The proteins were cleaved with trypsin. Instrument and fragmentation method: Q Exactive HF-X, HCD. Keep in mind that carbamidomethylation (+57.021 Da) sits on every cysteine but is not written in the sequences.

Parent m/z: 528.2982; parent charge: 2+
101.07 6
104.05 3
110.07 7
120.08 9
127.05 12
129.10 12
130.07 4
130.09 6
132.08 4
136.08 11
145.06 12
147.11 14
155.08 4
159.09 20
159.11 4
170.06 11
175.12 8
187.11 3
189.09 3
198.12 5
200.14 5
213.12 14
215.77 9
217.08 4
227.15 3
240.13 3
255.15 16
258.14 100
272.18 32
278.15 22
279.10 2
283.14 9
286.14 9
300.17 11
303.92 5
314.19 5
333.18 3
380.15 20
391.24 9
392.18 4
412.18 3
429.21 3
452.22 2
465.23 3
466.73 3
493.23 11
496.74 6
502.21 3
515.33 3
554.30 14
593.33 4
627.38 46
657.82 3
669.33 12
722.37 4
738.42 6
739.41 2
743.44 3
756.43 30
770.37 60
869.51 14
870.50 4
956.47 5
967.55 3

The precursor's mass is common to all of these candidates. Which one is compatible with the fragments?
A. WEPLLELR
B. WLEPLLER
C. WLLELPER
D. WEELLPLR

Answer: B, WLEPLLER.

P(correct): 99%
Identified fragments: 175.12 -> y1; 627.38 -> y5; 314.19 -> y5++; 756.43 -> y6; 869.51 -> y7; 300.17 -> b2; 429.21 -> b3; 738.42 -> y6-H2O; 272.18 -> a2; 159.09 -> immonium W